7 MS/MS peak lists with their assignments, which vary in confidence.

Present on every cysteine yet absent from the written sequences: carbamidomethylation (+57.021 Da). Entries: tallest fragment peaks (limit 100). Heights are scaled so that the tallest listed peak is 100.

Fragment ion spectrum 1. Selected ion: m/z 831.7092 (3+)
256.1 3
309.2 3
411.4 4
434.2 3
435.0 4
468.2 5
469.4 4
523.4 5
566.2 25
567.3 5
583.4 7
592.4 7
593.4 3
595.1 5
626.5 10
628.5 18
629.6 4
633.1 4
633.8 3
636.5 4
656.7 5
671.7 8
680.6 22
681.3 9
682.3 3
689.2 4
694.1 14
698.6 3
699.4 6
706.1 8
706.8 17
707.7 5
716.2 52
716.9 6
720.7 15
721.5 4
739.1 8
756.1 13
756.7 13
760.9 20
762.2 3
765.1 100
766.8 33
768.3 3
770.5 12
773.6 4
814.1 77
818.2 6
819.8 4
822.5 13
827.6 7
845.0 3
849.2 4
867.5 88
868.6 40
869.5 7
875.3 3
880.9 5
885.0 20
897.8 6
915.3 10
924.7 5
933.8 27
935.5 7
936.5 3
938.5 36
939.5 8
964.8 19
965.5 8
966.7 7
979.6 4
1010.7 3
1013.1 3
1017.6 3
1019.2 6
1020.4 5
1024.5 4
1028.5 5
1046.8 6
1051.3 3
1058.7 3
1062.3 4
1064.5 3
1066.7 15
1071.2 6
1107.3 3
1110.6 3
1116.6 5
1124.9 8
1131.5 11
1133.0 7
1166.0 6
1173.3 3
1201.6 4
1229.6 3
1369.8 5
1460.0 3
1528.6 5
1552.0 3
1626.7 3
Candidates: {"GGS[+79.9663]AGRPAAEGAS[+79.9663]PTGAAPAAPEGVVK": "85%", "GGS[+79.9663]AGRPAAEGASPT[+79.9663]GAAPAAPEGVVK": "10%", "GGSAGRPAAEGAS[+79.9663]PT[+79.9663]GAAPAAPEGVVK": "5%"}
The doubt is over which residue is modified.
Bonds covered: 11 of 26
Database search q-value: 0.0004
Ion assignments for the first candidate:
| m/z | ion |
|---|---|
| 765.1 | b18-H3PO4(2+) |
| 867.5 | y9 |
| 814.1 | b18(2+) |
| 716.2 | y15(2+) |
| 868.6 | y9 isotope |
| 938.5 | y10 |
| 933.8 | b21(2+) |
| 566.2 | b6 |
| 964.8 | y21(2+) |
| 628.5 | y6 |
| 1066.7 | y12 |
| 694.1 | b16-H3PO4(2+) |
| 770.5 | y8 |
| 1131.5 | b13-H3PO4 |
| 681.3 | y7-H2O |
| 939.5 | y10 isotope |
| 1071.2 | y23(2+) |
| 897.8 | b20(2+) |
| 699.4 | y7 |
| 1528.6 | b18-H3PO4 |
| 567.3 | b6 isotope |
| 1062.3 | b12 |
| 629.6 | y6 isotope |
| 633.1 | y14(2+) |
| 682.3 | y7-H2O isotope |
| 845.0 | y18(2+) |
| 1626.7 | b18 |

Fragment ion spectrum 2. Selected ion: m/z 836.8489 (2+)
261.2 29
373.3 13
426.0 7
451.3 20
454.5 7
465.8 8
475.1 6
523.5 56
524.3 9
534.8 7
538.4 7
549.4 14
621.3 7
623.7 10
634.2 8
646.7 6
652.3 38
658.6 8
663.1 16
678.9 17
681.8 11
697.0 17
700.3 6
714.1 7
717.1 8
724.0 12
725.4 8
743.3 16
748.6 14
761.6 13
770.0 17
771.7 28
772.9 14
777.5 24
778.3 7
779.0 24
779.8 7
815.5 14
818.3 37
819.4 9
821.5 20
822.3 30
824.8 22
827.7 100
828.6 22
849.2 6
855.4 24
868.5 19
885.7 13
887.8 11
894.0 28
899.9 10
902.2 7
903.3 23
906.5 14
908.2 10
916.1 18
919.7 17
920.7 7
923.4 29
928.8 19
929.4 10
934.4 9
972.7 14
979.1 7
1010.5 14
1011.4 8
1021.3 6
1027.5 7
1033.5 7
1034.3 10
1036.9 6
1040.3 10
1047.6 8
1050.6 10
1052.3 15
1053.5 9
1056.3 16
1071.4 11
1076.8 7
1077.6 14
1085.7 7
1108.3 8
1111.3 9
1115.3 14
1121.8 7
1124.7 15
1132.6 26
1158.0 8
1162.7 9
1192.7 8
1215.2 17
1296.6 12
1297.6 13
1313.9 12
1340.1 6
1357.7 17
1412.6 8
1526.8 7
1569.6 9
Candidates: {"AM[+15.9949]S[+79.9663]YNSGLTEYVNK": "98%"}
Bonds covered: 6 of 13
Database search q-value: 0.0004
Ion assignments:
| m/z | ion |
|---|---|
| 827.7 | p-H2O(2+) |
| 523.5 | y4 |
| 652.3 | y5 or b6-H3PO4 |
| 822.3 | b8-H3PO4 |
| 923.4 | b9-H3PO4 or y8 |
| 261.2 | y2 |
| 1132.6 | b10-H2O |
| 903.3 | b8-NH3 |
| 451.3 | b4-H3PO4 |
| 663.1 | b5 |
| 1124.7 | y10 |
| 1052.3 | b10-H3PO4 |
| 1010.5 | y9 |
| 549.4 | b4 |
| 906.5 | y8-NH3 |
| 1296.6 | b11-NH3 |
| 524.3 | y4 isotope |
| 1053.5 | b10-H3PO4 isotope |
| 1011.4 | y9 isotope |
| 1412.6 | b12 |
| 634.2 | y5-H2O |
| 1526.8 | b13 |
| 902.2 | b8-H2O |
| 1021.3 | b9 |

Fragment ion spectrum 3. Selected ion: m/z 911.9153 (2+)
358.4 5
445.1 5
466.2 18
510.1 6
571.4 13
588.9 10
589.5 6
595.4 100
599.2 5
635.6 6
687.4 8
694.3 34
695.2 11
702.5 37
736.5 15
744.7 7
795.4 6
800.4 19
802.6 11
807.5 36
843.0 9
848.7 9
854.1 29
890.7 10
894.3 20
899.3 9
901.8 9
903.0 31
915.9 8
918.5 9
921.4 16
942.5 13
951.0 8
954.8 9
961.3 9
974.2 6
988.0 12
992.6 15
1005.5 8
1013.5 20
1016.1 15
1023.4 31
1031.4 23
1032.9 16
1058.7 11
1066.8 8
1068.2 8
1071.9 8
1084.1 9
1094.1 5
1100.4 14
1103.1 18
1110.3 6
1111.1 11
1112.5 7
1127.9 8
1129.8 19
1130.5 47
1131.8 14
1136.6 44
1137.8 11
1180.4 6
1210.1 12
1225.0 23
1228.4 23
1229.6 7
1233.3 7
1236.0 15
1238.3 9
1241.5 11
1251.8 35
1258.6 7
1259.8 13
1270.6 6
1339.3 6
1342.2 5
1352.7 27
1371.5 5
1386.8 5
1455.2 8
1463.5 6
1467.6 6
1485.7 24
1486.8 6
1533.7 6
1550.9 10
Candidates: {"AFAT[+79.9663]TDLDTLVEQYR": "95%"}
Bonds covered: 10 of 14
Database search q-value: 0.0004
Ion assignments:
| m/z | ion |
|---|---|
| 595.4 | y4 |
| 1130.5 | b11-H3PO4 |
| 1136.6 | y9 |
| 702.5 | b7-H3PO4 |
| 807.5 | y6 |
| 1251.8 | y10 |
| 694.3 | y5 |
| 1023.4 | y8 |
| 903.0 | p-H2O(2+) |
| 1352.7 | y11 |
| 1485.7 | b13 |
| 800.4 | b7 |
| 466.2 | y3 |
| 695.2 | y5 isotope |
| 1137.8 | y9 isotope |
| 918.5 | b9-H3PO4 |
| 687.4 | b6 |
| 1005.5 | y8-H2O |
| 1112.5 | b10-NH3 |
| 1467.6 | b13-H2O |
| 1486.8 | b13 isotope |
| 1533.7 | y12 |

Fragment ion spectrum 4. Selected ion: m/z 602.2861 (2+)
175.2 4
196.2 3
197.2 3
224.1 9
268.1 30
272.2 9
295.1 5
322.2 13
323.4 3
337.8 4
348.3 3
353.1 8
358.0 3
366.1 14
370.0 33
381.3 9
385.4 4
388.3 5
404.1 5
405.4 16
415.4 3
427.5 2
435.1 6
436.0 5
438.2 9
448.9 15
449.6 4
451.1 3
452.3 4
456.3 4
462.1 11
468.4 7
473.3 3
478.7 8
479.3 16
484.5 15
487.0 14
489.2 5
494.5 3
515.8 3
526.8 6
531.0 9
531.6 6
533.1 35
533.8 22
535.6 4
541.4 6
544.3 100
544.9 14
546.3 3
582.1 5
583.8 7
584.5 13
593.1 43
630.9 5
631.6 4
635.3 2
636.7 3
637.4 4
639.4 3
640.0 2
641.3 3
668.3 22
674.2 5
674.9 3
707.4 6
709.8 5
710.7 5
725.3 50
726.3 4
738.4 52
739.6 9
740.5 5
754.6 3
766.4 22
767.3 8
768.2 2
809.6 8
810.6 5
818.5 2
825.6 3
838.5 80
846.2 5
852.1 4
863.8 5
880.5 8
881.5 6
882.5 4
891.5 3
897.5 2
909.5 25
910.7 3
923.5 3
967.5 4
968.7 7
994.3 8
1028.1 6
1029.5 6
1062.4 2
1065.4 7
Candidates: {"T[+79.9663]IAIGTYQEK": "99%"}
Bonds covered: 6 of 9
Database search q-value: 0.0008
Ion assignments:
| m/z | ion |
|---|---|
| 838.5 | y7 |
| 725.3 | y6 |
| 593.1 | p-H2O(2+) |
| 268.1 | b3-H3PO4 |
| 909.5 | y8 |
| 668.3 | y5 |
| 479.3 | b4 |
| 366.1 | b3 |
| 438.2 | b5-H3PO4 |
| 381.3 | b4-H3PO4 |
| 707.4 | y6-H2O |
| 404.1 | y3 |
| 295.1 | b2 |
| 726.3 | y6 isotope |
| 637.4 | b6 |
| 197.2 | b2-H3PO4 |
| 891.5 | y8-H2O |

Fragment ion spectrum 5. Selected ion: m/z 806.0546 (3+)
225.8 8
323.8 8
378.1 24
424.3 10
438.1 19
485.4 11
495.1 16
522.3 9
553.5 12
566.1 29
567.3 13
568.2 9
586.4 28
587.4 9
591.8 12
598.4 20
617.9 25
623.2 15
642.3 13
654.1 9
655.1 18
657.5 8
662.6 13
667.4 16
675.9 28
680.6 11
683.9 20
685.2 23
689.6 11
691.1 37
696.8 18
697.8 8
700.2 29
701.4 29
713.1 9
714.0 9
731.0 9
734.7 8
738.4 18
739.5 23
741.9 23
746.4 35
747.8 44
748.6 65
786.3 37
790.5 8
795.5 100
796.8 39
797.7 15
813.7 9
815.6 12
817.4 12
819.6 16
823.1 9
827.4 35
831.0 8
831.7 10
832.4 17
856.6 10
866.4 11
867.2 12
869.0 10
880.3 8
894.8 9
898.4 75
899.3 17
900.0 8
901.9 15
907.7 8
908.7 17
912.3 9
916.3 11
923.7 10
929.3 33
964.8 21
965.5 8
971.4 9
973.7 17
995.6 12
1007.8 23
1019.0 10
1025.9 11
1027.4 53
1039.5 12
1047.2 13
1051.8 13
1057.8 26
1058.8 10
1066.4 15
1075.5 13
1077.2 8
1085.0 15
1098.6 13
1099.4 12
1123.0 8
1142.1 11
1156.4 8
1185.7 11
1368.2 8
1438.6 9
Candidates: {"TAGELAAAAAAPAPASSSS[+79.9663]PAPAATAR": "50%", "TAGELAAAAAAPAPAS[+79.9663]SSSPAPAATAR": "25%", "TAGELAAAAAAPAPASSS[+79.9663]SPAPAATAR": "10%", "TAGELAAAAAAPAPASS[+79.9663]SSPAPAATAR": "10%"}
The doubt is over which residue is modified.
Ion assignments for the first candidate:
| m/z | ion |
|---|---|
| 795.5 | y17(2+) |
| 898.4 | b11 |
| 748.6 | b18(2+) |
| 746.4 | y17-H3PO4(2+) |
| 827.4 | b10 |
| 586.4 | y6 |
| 675.9 | y14(2+) |
| 617.9 | b15(2+) |
| 685.2 | b8 |
| 738.4 | b9-H2O |
| 899.3 | b11 isotope |
| 901.9 | y20(2+) |
| 591.8 | y12(2+) |
| 995.6 | b12 |
| 866.4 | y19(2+) |
| 831.7 | b20-H3PO4(2+) or b19(2+) |
| 587.4 | y6 isotope |
| 831.0 | y18(2+) |
| 1077.2 | b25-H2O(2+) |
| 657.5 | y7 |

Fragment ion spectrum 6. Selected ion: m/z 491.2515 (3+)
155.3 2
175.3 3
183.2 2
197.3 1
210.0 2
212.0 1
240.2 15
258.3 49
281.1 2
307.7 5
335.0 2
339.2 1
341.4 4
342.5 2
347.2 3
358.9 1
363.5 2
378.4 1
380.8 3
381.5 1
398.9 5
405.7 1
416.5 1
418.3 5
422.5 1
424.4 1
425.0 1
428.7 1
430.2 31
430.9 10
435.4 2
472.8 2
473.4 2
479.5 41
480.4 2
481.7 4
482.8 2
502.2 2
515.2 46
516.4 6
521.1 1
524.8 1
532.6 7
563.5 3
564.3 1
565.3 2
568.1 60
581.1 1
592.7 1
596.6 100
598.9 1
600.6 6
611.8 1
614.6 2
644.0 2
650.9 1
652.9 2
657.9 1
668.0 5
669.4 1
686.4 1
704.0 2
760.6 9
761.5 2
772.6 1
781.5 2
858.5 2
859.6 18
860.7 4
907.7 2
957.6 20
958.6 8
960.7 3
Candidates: {"S[+79.9663]IGARPPVVPAGDR": "99%"}
Bonds covered: 9 of 13
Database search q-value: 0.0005
Ion assignments:
| m/z | ion |
|---|---|
| 596.6 | y12(2+) |
| 568.1 | y11(2+) |
| 258.3 | y5(2+) |
| 515.2 | y5 |
| 479.5 | b9(2+) |
| 957.6 | b9 |
| 859.6 | b9-H3PO4 |
| 240.2 | b3-H3PO4 |
| 760.6 | b8-H3PO4 |
| 958.6 | b9 isotope |
| 532.6 | y10(2+) |
| 600.6 | b13-H3PO4(2+) |
| 307.7 | y6(2+) |
| 418.3 | y4 |
| 860.7 | b9-H3PO4 isotope |
| 563.5 | b11(2+) |
| 380.8 | b8-H3PO4(2+) |
| 347.2 | y3 |
| 175.3 | y1 |
| 652.9 | y13(2+) |
| 614.6 | y6 |
| 644.0 | y13-H2O(2+) |
| 761.5 | b8-H3PO4 isotope |

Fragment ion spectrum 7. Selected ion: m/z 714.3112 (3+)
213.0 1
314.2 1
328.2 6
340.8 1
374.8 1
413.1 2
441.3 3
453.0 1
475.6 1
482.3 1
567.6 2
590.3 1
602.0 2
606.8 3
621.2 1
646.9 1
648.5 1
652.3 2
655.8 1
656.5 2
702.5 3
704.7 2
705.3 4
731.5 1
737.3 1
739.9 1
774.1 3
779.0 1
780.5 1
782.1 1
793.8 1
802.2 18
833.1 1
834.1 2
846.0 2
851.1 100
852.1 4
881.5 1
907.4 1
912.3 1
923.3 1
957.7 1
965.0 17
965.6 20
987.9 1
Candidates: {"LVDIPGGDDETPARSS[+79.9663]M[+15.9949]ER": "40%", "LVDIPGGDDETPARS[+79.9663]SM[+15.9949]ER": "40%", "LVDIPGGDDET[+79.9663]PARSSM[+15.9949]ER": "20%"}
The doubt is over which residue is modified.
Ion assignments for the first candidate:
| m/z | ion |
|---|---|
| 851.1 | y15(2+) |
| 802.2 | y14(2+) or y15-H3PO4(2+) |
| 965.0 | y17(2+) |
| 328.2 | b3 |
| 705.3 | y5 |
| 774.1 | y13(2+) |
| 441.3 | b4 |
| 652.3 | b7 |

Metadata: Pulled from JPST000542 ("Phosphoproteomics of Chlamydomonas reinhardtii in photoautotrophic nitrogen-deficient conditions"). Protease: trypsin. The experiment used LTQ Orbitrap as its mass spectrometer. MS2 resolution: low (0.5 m/z tolerance).